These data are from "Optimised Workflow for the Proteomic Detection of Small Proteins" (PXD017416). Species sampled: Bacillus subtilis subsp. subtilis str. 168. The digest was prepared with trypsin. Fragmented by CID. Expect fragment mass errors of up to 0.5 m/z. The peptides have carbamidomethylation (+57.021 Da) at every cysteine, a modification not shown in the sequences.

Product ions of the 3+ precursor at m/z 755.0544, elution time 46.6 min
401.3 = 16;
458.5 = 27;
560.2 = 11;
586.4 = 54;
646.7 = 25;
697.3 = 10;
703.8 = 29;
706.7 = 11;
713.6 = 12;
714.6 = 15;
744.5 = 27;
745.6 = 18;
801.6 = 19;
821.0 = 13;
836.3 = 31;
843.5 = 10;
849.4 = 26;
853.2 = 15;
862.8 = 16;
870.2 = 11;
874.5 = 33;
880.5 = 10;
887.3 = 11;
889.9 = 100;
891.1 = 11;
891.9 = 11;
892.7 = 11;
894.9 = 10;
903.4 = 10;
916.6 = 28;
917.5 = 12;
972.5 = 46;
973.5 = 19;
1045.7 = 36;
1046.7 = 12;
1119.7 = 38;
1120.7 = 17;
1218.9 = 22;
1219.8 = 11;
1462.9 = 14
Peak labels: 458.5 -> y4; 586.4 -> y5; 714.6 -> y6; 801.6 -> y7; 916.6 -> y8; 1045.7 -> y9; 646.7 -> y11++; 703.8 -> y18+++; 744.5 -> b6; 843.5 -> b7; 972.5 -> b8; 1119.7 -> b9; 1462.9 -> b12; 903.4 -> b15++; 697.3 -> b18+++; 887.3 -> y15-H2O++; 401.3 -> y3 or y7++; 560.2 -> b14+++ or b9++; 917.5 -> y8 13C; 973.5 -> b8 13C; 1046.7 -> y9 13C; 1120.7 -> b9 13C
Top hit: [Delta:H(2)C(2)]-EGFIRDVEFVEDSKQGIIR
Match confidence: likely
Observed mass: 2262.141 Da